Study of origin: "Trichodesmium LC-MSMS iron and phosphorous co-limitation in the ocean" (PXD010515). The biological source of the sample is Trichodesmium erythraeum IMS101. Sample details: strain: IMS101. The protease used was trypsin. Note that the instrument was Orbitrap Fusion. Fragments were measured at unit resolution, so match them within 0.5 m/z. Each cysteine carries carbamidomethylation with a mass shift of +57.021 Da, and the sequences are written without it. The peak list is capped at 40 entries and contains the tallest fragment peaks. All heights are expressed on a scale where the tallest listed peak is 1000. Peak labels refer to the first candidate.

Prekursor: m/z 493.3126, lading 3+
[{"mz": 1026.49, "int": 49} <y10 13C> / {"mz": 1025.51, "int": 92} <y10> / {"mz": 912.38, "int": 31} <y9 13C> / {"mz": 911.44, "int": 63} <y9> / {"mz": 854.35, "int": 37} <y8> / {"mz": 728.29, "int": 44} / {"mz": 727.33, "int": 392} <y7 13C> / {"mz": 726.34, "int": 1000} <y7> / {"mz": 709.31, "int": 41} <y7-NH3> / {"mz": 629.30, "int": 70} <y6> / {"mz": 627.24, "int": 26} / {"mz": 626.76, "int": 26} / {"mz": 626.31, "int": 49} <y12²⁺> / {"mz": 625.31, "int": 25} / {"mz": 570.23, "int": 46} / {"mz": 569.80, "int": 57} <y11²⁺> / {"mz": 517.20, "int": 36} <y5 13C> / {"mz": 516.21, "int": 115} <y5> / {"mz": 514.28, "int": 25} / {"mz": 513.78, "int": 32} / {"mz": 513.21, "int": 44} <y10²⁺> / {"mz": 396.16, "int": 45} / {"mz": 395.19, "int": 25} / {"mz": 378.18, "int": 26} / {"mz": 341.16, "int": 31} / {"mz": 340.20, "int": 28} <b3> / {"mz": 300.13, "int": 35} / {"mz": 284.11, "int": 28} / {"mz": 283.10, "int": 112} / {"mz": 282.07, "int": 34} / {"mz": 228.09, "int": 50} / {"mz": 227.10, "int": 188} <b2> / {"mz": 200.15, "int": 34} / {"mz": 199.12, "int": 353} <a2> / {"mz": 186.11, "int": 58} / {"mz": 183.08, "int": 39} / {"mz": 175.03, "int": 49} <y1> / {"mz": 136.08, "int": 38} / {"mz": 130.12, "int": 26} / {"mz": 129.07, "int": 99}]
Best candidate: IIILNGKPIGAVNR (confident)
Formula: C67H120N20O17
Calculated monoisotopic mass: 1476.9140 Da
Precursor error: +1.3 ppm
Intensity explained: 75%
Precursor neutral mass: 1476.916 Da
Residues whose order the peaks leave open: G10-N13